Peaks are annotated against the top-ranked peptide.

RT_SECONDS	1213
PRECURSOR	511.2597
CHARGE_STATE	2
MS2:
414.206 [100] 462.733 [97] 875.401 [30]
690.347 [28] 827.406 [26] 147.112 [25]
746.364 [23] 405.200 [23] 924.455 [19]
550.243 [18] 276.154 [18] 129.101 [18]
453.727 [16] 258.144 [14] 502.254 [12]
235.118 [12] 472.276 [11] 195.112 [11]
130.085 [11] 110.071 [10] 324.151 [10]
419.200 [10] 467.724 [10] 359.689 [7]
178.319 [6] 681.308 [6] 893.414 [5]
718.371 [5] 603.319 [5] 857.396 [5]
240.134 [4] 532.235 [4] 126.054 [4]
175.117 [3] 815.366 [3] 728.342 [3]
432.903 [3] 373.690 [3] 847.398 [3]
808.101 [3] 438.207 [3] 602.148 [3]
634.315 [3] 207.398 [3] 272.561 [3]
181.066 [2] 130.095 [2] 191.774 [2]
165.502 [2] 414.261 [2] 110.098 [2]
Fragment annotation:
y1 +K	147.112
y2 +E	276.154
y4 +PV	472.276
y5 +M	603.319
y6 +S	690.347
y7 +H	827.406
y7^2+	414.206
y8 +P	924.455
y8^2+	462.733
b2 +PP	195.112
b4 +HS	419.200
b5 +M	550.243
b6^2+ +P	324.151
b7 +V	746.364
b8 +E	875.401
b8^2+	438.207
y1-H2O	129.101
y1-NH3	130.085
y2-H2O	258.144
y7-H2O^2+	405.200
y8-H2O^2+	453.727
b5-H2O	532.235
b8-H2O	857.396
a7	718.371
parent-H2O^2+	502.254
int. PH	235.118
imm(H)	110.071
Ranking: {"PPHSMPVEK": "99%"}
Modified residues: none
Elemental formula: C45H72N12O13S
Calculated monoisotopic mass: 1020.5063 Da
Precursor error: -1.4 ppm
Share of listed intensity explained: 86%
Measured neutral mass: 1020.505 Da
Termini: one end was not made by the enzyme

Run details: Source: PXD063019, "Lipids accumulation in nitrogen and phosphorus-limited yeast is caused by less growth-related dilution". The study's record names Yarrowia lipolytica and Rhodotorula toruloides. Experimental condition: strain: IFO0880; material: cells; method: label-free data-dependent acquisition, Orbitrap Fusion Lumos. The digest was prepared with trypsin. Tandem mass spectra were obtained by HCD.